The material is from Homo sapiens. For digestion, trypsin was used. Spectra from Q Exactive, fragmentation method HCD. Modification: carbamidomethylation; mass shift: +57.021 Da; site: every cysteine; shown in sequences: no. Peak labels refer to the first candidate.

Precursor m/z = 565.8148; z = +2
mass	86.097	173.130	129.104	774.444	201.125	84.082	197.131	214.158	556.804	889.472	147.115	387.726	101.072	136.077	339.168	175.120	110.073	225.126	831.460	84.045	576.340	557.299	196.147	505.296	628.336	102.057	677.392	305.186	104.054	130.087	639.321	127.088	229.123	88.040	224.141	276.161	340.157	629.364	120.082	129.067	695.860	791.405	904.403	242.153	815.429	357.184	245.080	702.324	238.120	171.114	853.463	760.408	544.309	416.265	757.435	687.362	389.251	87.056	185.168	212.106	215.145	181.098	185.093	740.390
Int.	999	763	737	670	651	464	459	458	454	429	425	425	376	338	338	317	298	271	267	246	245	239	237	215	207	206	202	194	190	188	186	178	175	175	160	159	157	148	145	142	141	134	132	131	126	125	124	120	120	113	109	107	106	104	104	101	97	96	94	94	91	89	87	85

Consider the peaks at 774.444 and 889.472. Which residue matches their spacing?
Subtraction gives 115.028, which matches the residue mass of aspartate (D) (115.027).

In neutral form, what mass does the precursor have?
Applying (m/z − 1.00728) × 2 yields 1129.615 Da.

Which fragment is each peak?
147.115 (y1); 305.186 (y3); 505.296 (y5); 576.340 (y6); 677.392 (y7); 774.444 (y8); 387.726 (y8^2); 889.472 (y9); 242.153 (b2); 357.184 (b3); 129.104 (y1-H2O); 130.087 (y1-NH3); 201.125 (y2-NH3); 224.141 (b2-H2O); 225.126 (b2-NH3); 339.168 (b3-H2O); 340.157 (b3-NH3); 101.072 (a1); 214.158 (a2); 556.804 (precursor-H2O^2); 557.299 (precursor-NH3^2); 229.123 (internal-LD); 84.045 (imm. Q-NH3); 84.082 (imm. K-NH3); 86.097 (imm. L/I); 88.040 (imm. D)

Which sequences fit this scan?
QLDPTASISAK (almost certain)

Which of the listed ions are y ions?
y1, y3, y5, y6, y7, y8 and y9.